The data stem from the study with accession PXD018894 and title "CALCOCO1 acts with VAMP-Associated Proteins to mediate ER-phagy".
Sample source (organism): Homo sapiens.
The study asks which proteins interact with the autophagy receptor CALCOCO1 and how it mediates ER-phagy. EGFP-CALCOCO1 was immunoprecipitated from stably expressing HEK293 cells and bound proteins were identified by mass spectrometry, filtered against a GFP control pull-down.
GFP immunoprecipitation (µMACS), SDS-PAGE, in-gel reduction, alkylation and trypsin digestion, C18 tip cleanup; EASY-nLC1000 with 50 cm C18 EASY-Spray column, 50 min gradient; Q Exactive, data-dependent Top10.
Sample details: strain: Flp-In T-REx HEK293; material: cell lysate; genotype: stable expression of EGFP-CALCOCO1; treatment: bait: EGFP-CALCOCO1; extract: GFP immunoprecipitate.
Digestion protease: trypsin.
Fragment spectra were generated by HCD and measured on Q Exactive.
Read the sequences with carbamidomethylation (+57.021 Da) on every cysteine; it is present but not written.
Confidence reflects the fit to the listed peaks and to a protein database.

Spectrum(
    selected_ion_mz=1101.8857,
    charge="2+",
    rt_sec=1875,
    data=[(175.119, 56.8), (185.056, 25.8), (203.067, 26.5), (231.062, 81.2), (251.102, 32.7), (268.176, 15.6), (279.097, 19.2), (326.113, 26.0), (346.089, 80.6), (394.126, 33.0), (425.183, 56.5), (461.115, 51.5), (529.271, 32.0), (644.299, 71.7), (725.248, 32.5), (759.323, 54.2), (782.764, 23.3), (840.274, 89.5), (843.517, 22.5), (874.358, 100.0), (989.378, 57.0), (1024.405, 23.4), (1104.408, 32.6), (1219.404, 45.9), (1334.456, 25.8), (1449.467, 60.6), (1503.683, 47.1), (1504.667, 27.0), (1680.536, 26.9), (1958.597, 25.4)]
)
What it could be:
* KREDDDDDDDDDDDYDNL, probability 0.99
Share of listed intensity explained: 71%
Cleavages seen: 10 of 17
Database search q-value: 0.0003
Species: Homo sapiens
Stretches of unproven order: K1-D4, Y15-L18
Assigned peaks: 203.067 = DD-CO internal; 231.062 = DD internal; 251.102 = DY-CO internal; 268.176 = b2-NH3; 279.097 = DY internal; 346.089 = DDD internal; 394.126 = DDY internal; 461.115 = DDDD internal; 529.271 = b4; 644.299 = b5; 725.248 = b12^2; 759.323 = b6; 782.764 = b13^2; 840.274 = b14^2; 874.358 = b7; 989.378 = b8; 1104.408 = b9; 1334.456 = b11; 1449.467 = b12